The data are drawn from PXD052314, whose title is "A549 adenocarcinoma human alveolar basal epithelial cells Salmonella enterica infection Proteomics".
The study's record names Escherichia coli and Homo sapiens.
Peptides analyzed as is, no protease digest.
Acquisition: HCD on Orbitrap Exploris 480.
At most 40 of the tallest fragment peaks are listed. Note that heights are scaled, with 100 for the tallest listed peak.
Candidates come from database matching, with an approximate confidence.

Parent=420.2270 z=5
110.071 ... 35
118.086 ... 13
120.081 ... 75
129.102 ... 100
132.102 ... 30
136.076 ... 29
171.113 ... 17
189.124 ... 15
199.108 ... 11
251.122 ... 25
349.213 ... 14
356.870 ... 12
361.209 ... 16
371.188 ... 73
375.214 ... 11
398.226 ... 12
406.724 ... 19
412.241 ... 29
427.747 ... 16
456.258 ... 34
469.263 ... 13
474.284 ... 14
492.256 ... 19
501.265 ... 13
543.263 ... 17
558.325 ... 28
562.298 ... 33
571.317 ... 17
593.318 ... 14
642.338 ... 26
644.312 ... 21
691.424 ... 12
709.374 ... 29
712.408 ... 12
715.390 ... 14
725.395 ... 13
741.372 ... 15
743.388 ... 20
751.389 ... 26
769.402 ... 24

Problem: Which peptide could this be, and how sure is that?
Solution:
1. ARLDHKFDLM(ox)YAKRAFV, 99%

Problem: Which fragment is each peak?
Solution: {"120.081": "imm. F", "110.071": "imm. H", "456.258": "b4", "136.076": "imm. Y", "492.256": "b8 2+", "361.209": "b6 2+", "427.747": "y7 2+", "474.284": "y4-H2O", "593.318": "b5", "118.086": "y1", "469.263": "y8-CH4SO 2+", "501.265": "y8 2+", "691.424": "y6", "375.214": "int(RAF)"}

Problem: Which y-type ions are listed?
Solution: y1, y6, y7 and y8.

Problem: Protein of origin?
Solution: Tubulin alpha-1A chain (TUBA1A, Q71U36, Homo sapiens), residues 389 to 405 (shared; other genes: 5).

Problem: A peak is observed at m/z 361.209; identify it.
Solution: m/z 361.209 is due to b6 2+, that is, the first 6 residues (ARLDHK), charge 2+.

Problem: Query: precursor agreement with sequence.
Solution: Expected m/z 420.2271; deviation -0.2 ppm.